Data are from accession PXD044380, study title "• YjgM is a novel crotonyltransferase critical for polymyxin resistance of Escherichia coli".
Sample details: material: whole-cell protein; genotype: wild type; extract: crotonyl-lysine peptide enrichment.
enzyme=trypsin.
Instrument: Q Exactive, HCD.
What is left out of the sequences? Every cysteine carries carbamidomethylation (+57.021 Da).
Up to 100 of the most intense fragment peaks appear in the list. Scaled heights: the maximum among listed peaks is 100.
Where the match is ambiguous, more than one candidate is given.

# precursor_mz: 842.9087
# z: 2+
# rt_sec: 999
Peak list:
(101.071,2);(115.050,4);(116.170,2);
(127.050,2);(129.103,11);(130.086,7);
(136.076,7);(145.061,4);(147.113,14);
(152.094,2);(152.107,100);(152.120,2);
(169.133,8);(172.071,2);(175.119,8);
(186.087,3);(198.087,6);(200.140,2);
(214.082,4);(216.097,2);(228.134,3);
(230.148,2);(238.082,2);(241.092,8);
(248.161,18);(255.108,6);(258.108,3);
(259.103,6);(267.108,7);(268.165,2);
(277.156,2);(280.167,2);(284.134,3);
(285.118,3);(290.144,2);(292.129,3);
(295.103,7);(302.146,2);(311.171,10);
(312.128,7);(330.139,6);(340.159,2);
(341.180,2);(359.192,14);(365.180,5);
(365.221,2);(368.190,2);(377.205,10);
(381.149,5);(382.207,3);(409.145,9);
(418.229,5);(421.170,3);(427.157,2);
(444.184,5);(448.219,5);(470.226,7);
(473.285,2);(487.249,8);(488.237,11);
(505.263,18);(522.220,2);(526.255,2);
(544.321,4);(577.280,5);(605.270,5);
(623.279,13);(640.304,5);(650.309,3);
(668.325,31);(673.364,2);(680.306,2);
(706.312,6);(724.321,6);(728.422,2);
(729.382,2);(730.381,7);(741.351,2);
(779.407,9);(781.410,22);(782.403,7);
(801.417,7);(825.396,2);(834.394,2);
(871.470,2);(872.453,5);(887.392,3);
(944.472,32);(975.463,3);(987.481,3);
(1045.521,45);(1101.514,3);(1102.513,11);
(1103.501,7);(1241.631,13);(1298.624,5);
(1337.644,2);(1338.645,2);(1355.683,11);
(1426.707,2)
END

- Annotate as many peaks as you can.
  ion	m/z
y1	147.113
y2	248.161
y3	377.205
y4	505.263
y5	668.325
y6	781.410
y7	944.472
y8	1045.521
y9	1241.631
y10	1355.683
y11	1426.707
b2	115.050
b3	172.071
b4	259.103
b5	330.139
b6	444.184
b7	640.304
b8	741.351
y1-H2O	129.103
y1-NH3	130.086
y2-H2O	230.148
y3-H2O	359.192
y4-H2O	487.249
y4-NH3	488.237
y5-H2O	650.309
y10-NH3	1338.645
b4-H2O	241.092
b5-H2O	312.128
b6-NH3	427.157
b7-NH3	623.279
b8-NH3	724.321
b9-NH3	887.392
a5	302.146
prec-NH3²⁺	834.394
internal GS-H2O	127.050
internal GS	145.061
internal AN	186.087
internal GSA-H2O	198.087
internal GSA	216.097
internal QE	258.108
internal YL	277.156
internal YQ	292.129
internal NK(cr)	311.171
internal ANK(cr)	382.207
internal YQE	421.170
internal YQET	522.220
imm(Q)	101.071
imm(Y)	136.076

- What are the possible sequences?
  GGGSANK(cr)TYLYQETK, probability 99%

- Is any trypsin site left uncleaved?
  No.

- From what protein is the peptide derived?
  Fumarate hydratase class I, aerobic (fumA, Q8X4P8), residues 186 to 200; number of other genes with the same peptide: 2.